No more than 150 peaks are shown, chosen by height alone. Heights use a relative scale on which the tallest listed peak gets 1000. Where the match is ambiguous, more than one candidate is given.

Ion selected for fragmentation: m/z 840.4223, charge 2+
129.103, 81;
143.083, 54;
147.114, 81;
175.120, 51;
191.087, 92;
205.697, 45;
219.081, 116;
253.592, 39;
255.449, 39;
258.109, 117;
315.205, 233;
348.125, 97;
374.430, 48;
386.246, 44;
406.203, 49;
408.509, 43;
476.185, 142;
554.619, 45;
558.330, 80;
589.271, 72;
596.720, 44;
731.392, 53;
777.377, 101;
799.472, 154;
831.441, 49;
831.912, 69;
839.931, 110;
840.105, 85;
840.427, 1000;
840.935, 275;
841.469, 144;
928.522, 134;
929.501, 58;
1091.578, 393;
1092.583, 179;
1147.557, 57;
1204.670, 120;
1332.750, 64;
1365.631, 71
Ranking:
* SMEQIYEGAIKDPAK, probability 99%
Modifications: none | Molecular formula: C73H118N18O25S | Precursor mass error: +3.8 ppm | Bonds covered: 9 of 14 | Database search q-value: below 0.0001 | Protein's organism: Acididesulfobacillus acetoxydans | Precursor neutral mass: 1678.830 Da | Order not fixed by the main ion series: S1-M2, G8-I10, K11-D12, P13-A14
Fragment assignments: 129.103 [y1-H2O], 147.114 [y1], 191.087 [a2], 219.081 [b2], 258.109 [int. EQ], 315.205 [y3], 348.125 [b3], 406.203 [int. IYE], 476.185 [b4], 558.330 [y5], 589.271 [b5], 731.392 [y13^2+], 799.472 [y8], 831.912 [precursor-NH3^2+], 840.427 [precursor^2+], 840.935 [precursor^2+ isotope], 928.522 [y9], 1091.578 [y10], 1092.583 [y10 isotope], 1204.670 [y11]

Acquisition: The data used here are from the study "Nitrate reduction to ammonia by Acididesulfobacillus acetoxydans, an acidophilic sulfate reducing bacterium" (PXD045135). The sample is from Acididesulfobacillus acetoxydans. Recorded for this sample: strain: DSM 29876; material: cells; medium: anoxic basal medium with glycerol and yeast extract; time: mid-exponential phase; treatment: sulfate as electron acceptor (20 mM sulfate). enzyme=trypsin. Acquired on Orbitrap Exploris 480 with HCD.